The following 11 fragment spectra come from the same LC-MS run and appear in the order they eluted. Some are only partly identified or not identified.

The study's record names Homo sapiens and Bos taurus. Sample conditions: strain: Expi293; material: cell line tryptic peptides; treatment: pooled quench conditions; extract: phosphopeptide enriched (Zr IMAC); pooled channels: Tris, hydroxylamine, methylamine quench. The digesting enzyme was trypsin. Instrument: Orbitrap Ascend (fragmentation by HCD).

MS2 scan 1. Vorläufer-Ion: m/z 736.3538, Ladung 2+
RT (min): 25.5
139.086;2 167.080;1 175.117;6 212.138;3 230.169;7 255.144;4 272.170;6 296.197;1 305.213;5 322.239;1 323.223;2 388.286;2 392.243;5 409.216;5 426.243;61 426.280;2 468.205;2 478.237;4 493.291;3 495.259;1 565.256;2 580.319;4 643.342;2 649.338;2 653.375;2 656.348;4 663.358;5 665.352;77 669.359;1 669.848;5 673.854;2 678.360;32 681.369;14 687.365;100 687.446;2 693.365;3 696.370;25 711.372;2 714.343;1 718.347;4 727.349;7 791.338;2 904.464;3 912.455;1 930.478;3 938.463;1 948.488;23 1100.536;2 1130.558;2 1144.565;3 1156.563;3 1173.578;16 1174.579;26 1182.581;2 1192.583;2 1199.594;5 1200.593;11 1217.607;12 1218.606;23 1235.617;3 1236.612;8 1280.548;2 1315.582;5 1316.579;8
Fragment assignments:
ion	m/z
y1	175.117
y2-NH3	255.144
y2	272.170
whole tag	305.213
b1	392.243
y4-NH3	409.216
y4	426.243
b2	493.291
y5-H3PO4	495.259
b3	580.319
a4	653.375
b4-H2O	663.358
b4	681.369
p-H3PO4^2+	687.365
y7-H3PO4	693.365
p-H2O^2+	727.349
y7	791.338
b7-H3PO4	948.488
Top hit: [+304.2071]-STSTPTS[+79.9663]PGPR
Est. probability: 0.98
Share of listed intensity explained: 44% | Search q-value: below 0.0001 | Order not shown by the fragments: P5-S7, P8-G9

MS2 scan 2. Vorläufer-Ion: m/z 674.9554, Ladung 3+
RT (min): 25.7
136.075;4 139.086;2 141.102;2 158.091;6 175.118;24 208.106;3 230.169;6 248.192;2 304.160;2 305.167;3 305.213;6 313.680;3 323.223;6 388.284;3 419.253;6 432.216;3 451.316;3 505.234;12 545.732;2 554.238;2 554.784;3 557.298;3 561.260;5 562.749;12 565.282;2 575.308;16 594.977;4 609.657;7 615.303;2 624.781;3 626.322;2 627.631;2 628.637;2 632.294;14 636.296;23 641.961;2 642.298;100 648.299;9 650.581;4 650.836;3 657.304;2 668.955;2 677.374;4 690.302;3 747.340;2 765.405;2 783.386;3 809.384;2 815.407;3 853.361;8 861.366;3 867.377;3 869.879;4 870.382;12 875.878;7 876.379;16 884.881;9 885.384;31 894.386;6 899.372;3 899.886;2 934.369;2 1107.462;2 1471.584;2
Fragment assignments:
ion	m/z
imm. Y	136.075
y1-NH3	158.091
y1	175.118
y2	304.160
whole tag	305.213
b1	419.253
y3	432.216
y7^2+	505.234
y8-NH3^2+	554.238
y4	561.260
y8^2+	562.749
b3-H3PO4	575.308
p-H3PO4^3+	642.298
p-H2O^3+	668.955
y5	690.302
b10-H3PO4^2+	747.340
y6	853.361
b5	899.372
y8-NH3	1107.462
Top hit: [+304.2071]-NSS[+79.9663]PEDRYEEQER
Est. probability: 0.75
Also possible: [+304.2071]-NS[+79.9663]SPEDRYEEQER 0.20
These differ only in where the modification sits.
Organism: Homo sapiens

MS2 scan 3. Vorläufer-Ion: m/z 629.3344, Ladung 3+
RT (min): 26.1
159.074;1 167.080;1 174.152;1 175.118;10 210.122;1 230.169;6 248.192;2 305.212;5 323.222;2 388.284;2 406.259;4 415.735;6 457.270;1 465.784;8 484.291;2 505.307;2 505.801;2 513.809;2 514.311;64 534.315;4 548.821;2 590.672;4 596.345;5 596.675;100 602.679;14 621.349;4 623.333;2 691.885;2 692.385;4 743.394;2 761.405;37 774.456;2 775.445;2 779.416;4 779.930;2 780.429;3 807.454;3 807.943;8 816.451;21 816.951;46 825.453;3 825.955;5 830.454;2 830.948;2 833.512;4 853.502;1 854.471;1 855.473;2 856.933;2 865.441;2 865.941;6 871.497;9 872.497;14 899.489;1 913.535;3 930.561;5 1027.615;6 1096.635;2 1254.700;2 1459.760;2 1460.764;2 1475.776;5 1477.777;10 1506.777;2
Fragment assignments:
ion	m/z
int. SA	159.074
y1	175.118
whole tag	305.212
b1	406.259
y5-NH3^2+	457.270
y5^2+	465.784
y6-H2O^2+	505.307
y6-NH3^2+	505.801
y6^2+	514.311
b2	534.315
y7-H3PO4^2+	548.821
p-H3PO4^3+	596.675
b3	621.349
p-H2O^3+	623.333
y10-H3PO4^2+	691.885
b4	692.385
b5-H3PO4	761.405
b10-H3PO4^2+	807.454
y4	833.512
int. PPPK[+304.2071]E	853.502
y5-NH3	913.535
y5	930.561
y6	1027.615
y7-H3PO4	1096.635
y9-H3PO4	1254.700
Top hit: [+304.2071]-TQSAS[+79.9663]PPPK[+304.2071]ER
Est. probability: 0.99
Share of listed intensity explained: 57% | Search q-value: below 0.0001 | Organism: Homo sapiens | Order not shown by the fragments: P8-E10

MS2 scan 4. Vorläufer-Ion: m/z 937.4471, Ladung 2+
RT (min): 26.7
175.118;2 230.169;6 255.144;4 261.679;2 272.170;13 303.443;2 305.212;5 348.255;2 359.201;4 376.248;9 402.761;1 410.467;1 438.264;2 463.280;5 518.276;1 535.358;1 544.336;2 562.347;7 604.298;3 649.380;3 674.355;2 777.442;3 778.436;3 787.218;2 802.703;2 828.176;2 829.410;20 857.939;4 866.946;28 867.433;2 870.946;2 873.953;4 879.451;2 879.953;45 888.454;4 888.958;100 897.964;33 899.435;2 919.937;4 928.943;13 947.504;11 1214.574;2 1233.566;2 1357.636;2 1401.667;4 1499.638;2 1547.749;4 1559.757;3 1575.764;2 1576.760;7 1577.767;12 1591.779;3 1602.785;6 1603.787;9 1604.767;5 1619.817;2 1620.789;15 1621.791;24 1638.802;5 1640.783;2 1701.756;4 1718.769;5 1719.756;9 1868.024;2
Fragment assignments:
ion	m/z
y1	175.118
y2-NH3	255.144
y2	272.170
whole tag	305.212
a1	348.255
y3	359.201
b1	376.248
b2	463.280
b3-H2O	544.336
b3	562.347
y6	604.298
b4	649.380
b5	777.442
y8	829.410
p-H3PO4^2+	888.454
b7-H3PO4	947.504
y12-H3PO4	1214.574
Top hit: [+304.2071]-ASVSQTS[+79.9663]PQSASSPR
Est. probability: 0.90
Also possible: [+304.2071]-ASVSQT[+79.9663]SPQSASSPR 0.10
These differ only in where the modification sits.
Share of listed intensity explained: 20% | Organism: Homo sapiens | Order not shown by the fragments: T6-S7, P8-Q9, S10-S12

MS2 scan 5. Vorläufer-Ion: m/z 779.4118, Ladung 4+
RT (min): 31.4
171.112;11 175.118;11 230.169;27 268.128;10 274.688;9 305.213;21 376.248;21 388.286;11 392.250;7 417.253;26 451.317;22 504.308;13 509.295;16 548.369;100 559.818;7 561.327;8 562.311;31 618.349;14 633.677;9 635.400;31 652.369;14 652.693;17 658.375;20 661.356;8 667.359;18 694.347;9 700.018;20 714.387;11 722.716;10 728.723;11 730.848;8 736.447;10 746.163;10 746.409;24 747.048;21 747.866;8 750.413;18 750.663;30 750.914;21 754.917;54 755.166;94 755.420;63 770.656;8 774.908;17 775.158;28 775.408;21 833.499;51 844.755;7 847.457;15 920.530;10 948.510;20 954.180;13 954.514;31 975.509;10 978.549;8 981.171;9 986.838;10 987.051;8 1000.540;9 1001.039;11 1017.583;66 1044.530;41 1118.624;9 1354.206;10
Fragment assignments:
ion	m/z
y2^2+	274.688
whole tag	305.213
b1	376.248
y5^2+	417.253
y1	451.317
b2	504.308
y7^2+	509.295
y2	548.369
y8^2+	559.818
b3	561.327
b4	618.349
y3	635.400
y13^3+	658.375
b14^3+	700.018
y4	736.447
b5	746.409
p-H3PO4^4+	754.917
p-H3PO4^4+ M+1	755.166
p-H3PO4^4+ M+2	755.420
p-H2O^4+	774.908
p-NH3^4+	775.158
p-NH3^4+ M+1	775.408
y5	833.499
b6	847.457
y6	920.530
b7	975.509
y13-NH3^2+	978.549
b14-H3PO4^2+	1000.540
b14-H3PO4^2+ M+1	1001.039
y7	1017.583
b8-H3PO4	1044.530
y8	1118.624
Top hit: [+304.2071]-AQGGQTQS[+79.9663]PTK[+304.2071]SHTPSPTSPK[+304.2071]
Est. probability: 0.95
Share of listed intensity explained: 66% | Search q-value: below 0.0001 | Organism: Homo sapiens | Order not shown by the fragments: P9-H13

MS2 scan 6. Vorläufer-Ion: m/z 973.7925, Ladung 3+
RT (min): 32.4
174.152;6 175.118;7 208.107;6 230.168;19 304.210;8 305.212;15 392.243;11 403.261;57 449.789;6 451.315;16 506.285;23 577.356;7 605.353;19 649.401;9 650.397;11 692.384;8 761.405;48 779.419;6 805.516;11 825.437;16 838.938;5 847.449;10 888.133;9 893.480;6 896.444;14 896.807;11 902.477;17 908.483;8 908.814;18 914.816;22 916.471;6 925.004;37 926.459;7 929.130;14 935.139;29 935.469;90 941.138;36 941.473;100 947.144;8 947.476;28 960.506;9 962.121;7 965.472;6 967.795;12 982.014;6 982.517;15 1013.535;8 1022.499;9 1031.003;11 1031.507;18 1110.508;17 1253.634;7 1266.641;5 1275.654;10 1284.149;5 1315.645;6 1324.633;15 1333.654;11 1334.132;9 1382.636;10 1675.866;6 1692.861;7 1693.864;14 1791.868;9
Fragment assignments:
ion	m/z
y2^2+	304.210
whole tag	305.212
b1	392.243
y4^2+	403.261
y1	451.315
b2	506.285
a3	577.356
b3	605.353
b4	692.384
b5-H3PO4	761.405
y4	805.516
y14-H3PO4^2+	847.449
y14^2+	896.444
p-H3PO4^3+	941.138
p-H3PO4^3+ M+1	941.473
p-H2O^3+	967.795
y17-H3PO4^2+	982.014
y17-NH3^2+	1022.499
y17^2+	1031.003
y17^2+ M+1	1031.507
b8-H2O	1110.508
y14	1791.868
Top hit: [+304.2071]-SNVSS[+79.9663]PATPTAS[+79.9663]SSSSTTPTRK[+304.2071]
Est. probability: 0.20
Also possible: [+304.2071]-SNVSS[+79.9663]PATPTASS[+79.9663]SSSTTPTRK[+304.2071] 0.15; [+304.2071]-SNVSS[+79.9663]PATPTASSS[+79.9663]SSTTPTRK[+304.2071] 0.10; [+304.2071]-SNVSS[+79.9663]PATPTASSSS[+79.9663]STTPTRK[+304.2071] 0.10
These differ only in where the modification sits.

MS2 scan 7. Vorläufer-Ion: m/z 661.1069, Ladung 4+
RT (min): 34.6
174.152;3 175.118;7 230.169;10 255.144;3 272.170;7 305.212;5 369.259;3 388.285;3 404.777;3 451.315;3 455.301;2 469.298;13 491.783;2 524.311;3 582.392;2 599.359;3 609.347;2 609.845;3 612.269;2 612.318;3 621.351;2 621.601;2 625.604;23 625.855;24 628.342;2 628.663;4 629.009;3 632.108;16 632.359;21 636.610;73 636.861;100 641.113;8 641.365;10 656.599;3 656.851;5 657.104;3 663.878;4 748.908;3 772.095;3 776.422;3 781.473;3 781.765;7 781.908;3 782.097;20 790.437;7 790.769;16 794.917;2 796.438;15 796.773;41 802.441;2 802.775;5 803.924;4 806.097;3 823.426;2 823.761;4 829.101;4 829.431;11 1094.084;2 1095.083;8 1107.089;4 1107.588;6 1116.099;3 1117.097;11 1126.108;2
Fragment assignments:
ion	m/z
y1	175.118
y2-NH3	255.144
y2	272.170
whole tag	305.212
b1^2+	369.259
b2^2+	404.777
b3^2+	469.298
y7^2+	524.311
b5^2+	599.359
y9-H3PO4^2+	609.347
y9-H3PO4^2+ M+1	609.845
p-H3PO4^4+	636.610
p-H3PO4^4+ M+1	636.861
p-H2O^4+	656.599
p-NH3^4+	656.851
p-NH3^4+ M+1	657.104
b6^2+	663.878
b8-H3PO4^2+	748.908
y12-H3PO4^2+	803.924
Top hit: [+304.2071]-K[+304.2071]AEPYETS[+79.9663]QGK[+304.2071]GTPR
Est. probability: 0.65
Also possible: [+304.2071]-K[+304.2071]AEPYET[+79.9663]SQGK[+304.2071]GTPR 0.30
These differ only in where the modification sits.

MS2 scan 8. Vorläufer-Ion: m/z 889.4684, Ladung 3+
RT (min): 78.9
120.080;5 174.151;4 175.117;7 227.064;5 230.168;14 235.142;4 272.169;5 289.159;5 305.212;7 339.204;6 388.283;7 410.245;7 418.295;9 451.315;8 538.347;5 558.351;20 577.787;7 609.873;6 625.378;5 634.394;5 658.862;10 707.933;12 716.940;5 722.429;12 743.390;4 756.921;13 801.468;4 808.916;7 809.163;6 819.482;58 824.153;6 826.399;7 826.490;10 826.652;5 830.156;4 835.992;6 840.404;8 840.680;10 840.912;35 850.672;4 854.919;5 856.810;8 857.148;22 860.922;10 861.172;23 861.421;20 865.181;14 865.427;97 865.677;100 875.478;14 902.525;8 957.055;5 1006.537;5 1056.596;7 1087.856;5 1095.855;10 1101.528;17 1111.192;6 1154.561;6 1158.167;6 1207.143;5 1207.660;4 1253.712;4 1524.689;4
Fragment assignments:
ion	m/z
whole tag	305.212
y5^2+	410.245
b1	418.295
y1	451.315
y2	538.347
b3-H3PO4	558.351
y8^2+	577.787
b6-H3PO4^2+	609.873
y3	625.378
b6^2+	658.862
b8-H3PO4^2+	707.933
y4	722.429
b8^2+	756.921
y5-H2O	801.468
y5	819.482
p-H3PO4^3+	856.810
p-H3PO4^3+ M+1	857.148
b11-H3PO4^2+	875.478
y6-H3PO4	902.525
y13-H3PO4^2+	957.055
y8-H3PO4	1056.596
y8	1154.561
Top hit: [+304.2071]-LAS[+79.9663]PMK[+304.2071]PVPGT[+79.9663]PPSSK[+304.2071]
Est. probability: 0.99
Share of listed intensity explained: 33% | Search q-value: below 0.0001 | Order not shown by the fragments: A2-K6, P7-V8, P9-T11

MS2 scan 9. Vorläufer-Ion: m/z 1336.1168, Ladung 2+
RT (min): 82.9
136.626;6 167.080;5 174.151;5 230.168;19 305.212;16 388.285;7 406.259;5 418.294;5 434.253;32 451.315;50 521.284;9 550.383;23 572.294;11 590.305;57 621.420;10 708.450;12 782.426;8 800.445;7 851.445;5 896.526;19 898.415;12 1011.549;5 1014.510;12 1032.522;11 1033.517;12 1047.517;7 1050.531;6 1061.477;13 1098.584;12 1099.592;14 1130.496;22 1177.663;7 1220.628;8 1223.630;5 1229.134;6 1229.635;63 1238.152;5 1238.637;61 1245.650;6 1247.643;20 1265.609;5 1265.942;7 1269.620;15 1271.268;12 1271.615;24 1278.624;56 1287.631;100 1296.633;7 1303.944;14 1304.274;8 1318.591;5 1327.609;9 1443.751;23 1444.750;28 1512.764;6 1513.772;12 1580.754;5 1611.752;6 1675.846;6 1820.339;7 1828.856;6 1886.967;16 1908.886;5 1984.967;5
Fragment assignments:
ion	m/z
whole tag	305.212
a1	406.259
b1	434.253
y1	451.315
b2	521.284
y2	550.383
b3-H3PO4	590.305
y3	621.420
y4	708.450
b5-H3PO4	800.445
y6	896.526
b5	898.415
y7	1011.549
b6	1061.477
y8	1098.584
y8 M+1	1099.592
b7-H3PO4	1130.496
y9	1245.650
p-NH3^2+	1327.609
y11	1443.751
y11 M+1	1444.750
y12-H3PO4	1512.764
y13-H3PO4	1675.846
Top hit: [+304.2071]-ESS[+79.9663]PLYS[+79.9663]PTFSDSTSAVK[+304.2071]
Est. probability: 0.95
Share of listed intensity explained: 39% | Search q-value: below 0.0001 | Organism: Homo sapiens | Order not shown by the fragments: S3-L5, P8-T9, S13-T14

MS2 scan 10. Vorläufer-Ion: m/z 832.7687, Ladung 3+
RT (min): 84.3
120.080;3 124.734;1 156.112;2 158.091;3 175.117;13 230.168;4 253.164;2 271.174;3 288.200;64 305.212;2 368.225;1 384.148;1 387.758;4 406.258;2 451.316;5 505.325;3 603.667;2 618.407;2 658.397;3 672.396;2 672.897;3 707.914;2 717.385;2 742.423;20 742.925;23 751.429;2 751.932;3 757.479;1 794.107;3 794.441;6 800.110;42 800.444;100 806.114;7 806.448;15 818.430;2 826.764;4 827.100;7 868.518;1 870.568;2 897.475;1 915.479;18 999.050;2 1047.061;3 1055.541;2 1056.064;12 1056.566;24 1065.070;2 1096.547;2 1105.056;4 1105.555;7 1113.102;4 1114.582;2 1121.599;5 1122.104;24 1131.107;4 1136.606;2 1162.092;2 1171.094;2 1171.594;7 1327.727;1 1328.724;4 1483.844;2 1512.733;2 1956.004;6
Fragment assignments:
ion	m/z
y1-NH3	158.091
y1	175.117
y2-NH3	271.174
y2	288.200
whole tag	305.212
b4^2+	387.758
b1	406.258
b2	505.325
b3	618.407
b11^2+	672.396
b11^2+ M+1	672.897
b12^2+	707.914
y7	717.385
b13-H3PO4^2+	742.423
b13-H3PO4^2+ M+1	742.925
b4-NH3	757.479
p-H3PO4^3+	800.110
p-H3PO4^3+ M+1	800.444
y8	818.430
p-H2O^3+	826.764
p-NH3^3+	827.100
b5-NH3	870.568
y9-H2O	897.475
y9	915.479
y11-H3PO4	1055.541
b20-H3PO4^2+	1056.064
b20-H3PO4^2+ M+1	1056.566
b20-NH3^2+	1096.547
b20^2+	1105.056
b20^2+ M+1	1105.555
b13-H3PO4	1483.844
Top hit: [+304.2071]-TVIRLPSGSGAAS[+79.9663]PTGSAVDIR
Est. probability: 0.99
Share of listed intensity explained: 74% | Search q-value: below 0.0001 | Organism: Homo sapiens | Order not shown by the fragments: L5-A11, G16-D20

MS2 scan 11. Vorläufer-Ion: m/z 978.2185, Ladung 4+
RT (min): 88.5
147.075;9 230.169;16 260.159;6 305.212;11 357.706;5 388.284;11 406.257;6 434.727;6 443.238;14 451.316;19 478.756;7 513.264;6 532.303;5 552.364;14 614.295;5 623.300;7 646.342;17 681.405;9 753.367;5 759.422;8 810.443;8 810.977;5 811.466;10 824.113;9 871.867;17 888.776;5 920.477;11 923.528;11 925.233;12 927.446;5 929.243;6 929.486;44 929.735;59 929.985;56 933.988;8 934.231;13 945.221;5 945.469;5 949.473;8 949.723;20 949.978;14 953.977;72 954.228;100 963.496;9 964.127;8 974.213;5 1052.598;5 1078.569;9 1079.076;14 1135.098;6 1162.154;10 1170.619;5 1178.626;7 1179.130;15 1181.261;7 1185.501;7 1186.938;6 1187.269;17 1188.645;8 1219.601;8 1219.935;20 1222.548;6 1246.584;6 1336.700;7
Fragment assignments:
ion	m/z
whole tag	305.212
b1	406.257
y1	451.316
b3-H3PO4	532.303
y2	552.364
b4-H3PO4	646.342
y3	681.405
b5-H3PO4	759.422
y4	810.443
y8^2+	810.977
y5	923.528
y12^2+	1078.569
y12^2+ M+1	1079.076
y14^2+	1178.626
y14^2+ M+1	1179.130
y7	1188.645
Top hit: [+304.2071]-TGS[+79.9663]NIS[+79.9663]GASSDISLDEQYK[+304.2071]HQLEETK[+304.2071]
Est. probability: 0.55
Also possible: [+304.2071]-TGS[+79.9663]NISGAS[+79.9663]SDISLDEQYK[+304.2071]HQLEETK[+304.2071] 0.20; [+304.2071]-TGS[+79.9663]NISGASS[+79.9663]DISLDEQYK[+304.2071]HQLEETK[+304.2071] 0.15
These differ only in where the modification sits.